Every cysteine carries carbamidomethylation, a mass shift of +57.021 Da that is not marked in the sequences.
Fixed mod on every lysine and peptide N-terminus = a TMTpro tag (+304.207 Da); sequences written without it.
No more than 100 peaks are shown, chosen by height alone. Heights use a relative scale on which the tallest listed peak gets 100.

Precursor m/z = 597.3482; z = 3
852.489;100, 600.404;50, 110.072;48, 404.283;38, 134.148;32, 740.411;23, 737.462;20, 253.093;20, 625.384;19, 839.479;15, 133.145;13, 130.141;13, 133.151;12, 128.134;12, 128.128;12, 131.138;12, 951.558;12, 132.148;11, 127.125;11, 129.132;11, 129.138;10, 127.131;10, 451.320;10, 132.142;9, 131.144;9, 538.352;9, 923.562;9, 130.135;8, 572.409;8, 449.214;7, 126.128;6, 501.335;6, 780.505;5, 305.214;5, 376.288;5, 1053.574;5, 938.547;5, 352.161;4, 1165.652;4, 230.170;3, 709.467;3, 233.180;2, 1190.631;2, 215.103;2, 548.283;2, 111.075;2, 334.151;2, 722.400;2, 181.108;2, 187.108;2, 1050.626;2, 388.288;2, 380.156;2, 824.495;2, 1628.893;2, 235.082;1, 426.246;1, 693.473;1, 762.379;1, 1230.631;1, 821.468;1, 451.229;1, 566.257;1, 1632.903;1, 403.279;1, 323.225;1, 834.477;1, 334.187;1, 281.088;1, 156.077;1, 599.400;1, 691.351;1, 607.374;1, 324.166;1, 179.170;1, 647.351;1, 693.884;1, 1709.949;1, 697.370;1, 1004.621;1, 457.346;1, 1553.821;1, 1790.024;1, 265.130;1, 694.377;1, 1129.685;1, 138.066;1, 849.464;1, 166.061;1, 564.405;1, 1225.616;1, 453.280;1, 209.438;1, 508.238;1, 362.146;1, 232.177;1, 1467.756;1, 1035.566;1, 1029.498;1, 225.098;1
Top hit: VPVHDVVDSSK (confidence 0.99)
PTMs: only the fixed ones; Molecular formula: C67[13C]14H134N16[15N]4O24; Theoretical neutral mass: 1789.0231 Da; Matched intensity: 93%; Backbone bonds with an ion: 10 of 10; From protein: Filamin-A isoform X1 (FLNA, A0A9F2N943); Species: Python bivittatus; Neutral mass: 1789.023 Da
Peak annotations: b5 (852.489); b3 (600.404); imm. H (110.072); b1 (404.283); reporter (134.148); y4 (740.411); b4 (737.462); int. HD (253.093); y3 (625.384); y5 (839.479); reporter (133.145); reporter (130.141); reporter (133.151); reporter (128.134); reporter (128.128); reporter (131.138); b6 (951.558); reporter (132.148); reporter (127.125); reporter (129.132); reporter (129.138); reporter (127.131); y1 (451.320); reporter (132.142); reporter (131.144); y2 (538.352); a6 (923.562); reporter (130.135); a3 (572.409); int. PVHD (449.214); reporter (126.128); b2 (501.335); intact tag (305.214); a1 (376.288); y7 (1053.574); y6 (938.547); int. VHD (352.161); b8 (1165.652); a4 (709.467); y8 (1190.631); int. DV (215.103); int. PVHDV (548.283); imm. H 13C (111.075); y4-H2O (722.400); int. DV-CO (187.108); b7 (1050.626); a5 (824.495); y5-H2O (821.468); int. VHDV (451.229); b5-H2O (834.477); int. PVH (334.187); y3-H2O (607.374); int. PVHDVV (647.351); y10++ (693.884); parent (1790.024); y7-H2O (1035.566); int. HD-CO (225.098)

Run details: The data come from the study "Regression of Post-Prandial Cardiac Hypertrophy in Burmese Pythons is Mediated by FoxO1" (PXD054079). Organism(s): Python bivittatus. Conditions of this sample: material: heart ventricle tissue; mixed: pooled feeding timepoints (TMT multiplex). The digestion used trypsin. MS/MS acquired on Q Exactive HF-X. Processing: isotope clusters collapsed and converted to charge 1; other peaks left as measured.